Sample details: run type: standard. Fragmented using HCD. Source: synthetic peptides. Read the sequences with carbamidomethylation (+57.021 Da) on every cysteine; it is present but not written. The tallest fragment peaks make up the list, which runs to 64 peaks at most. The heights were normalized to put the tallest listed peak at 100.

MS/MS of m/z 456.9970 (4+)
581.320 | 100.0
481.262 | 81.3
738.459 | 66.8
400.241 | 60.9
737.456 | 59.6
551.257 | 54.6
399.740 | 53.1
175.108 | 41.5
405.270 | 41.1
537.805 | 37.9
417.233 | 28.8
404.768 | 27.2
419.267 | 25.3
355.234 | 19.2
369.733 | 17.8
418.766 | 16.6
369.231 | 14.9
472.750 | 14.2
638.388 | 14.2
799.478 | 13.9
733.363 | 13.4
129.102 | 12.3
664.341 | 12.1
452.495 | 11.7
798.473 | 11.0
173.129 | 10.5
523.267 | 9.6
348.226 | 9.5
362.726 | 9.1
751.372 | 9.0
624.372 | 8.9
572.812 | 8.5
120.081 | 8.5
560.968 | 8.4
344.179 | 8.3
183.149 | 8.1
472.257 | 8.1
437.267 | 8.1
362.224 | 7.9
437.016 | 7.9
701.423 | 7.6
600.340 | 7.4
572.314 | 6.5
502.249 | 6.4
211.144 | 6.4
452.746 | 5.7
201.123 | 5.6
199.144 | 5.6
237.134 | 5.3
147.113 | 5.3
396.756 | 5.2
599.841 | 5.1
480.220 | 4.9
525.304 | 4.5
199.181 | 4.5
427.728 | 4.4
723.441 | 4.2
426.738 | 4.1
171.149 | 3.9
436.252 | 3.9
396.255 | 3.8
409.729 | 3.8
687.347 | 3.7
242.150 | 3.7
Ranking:
1. VHGADALSLQTNSLRSR (probable)
Chemical formula: C75H129N27O26
Theoretical neutral mass: 1823.9602 Da
Share of listed intensity explained: 44%
Cleavages seen: 7 of 16
Neutral mass: 1823.959 Da
Order taken from the database: V1-H2, G3-D5, T11-R17
Annotation: y7²⁺ at 417.233; y8²⁺ at 481.262; y9²⁺ at 537.805; y10²⁺ at 581.320; b2 at 237.134; b5 at 480.220; b6 at 551.257; b7 at 664.341; b8 at 751.372; y3-H2O at 400.241; y8-H2O²⁺ at 472.257; y8-NH3²⁺ at 472.750; y10-H2O²⁺ at 572.314; y10-NH3²⁺ at 572.812; b8-H2O at 733.363; precursor-H2O⁴⁺ at 452.495; int. LS-CO at 173.129; int. LS at 201.123; int. LQ at 242.150; precursor-H2O⁴⁺ M+1 at 452.746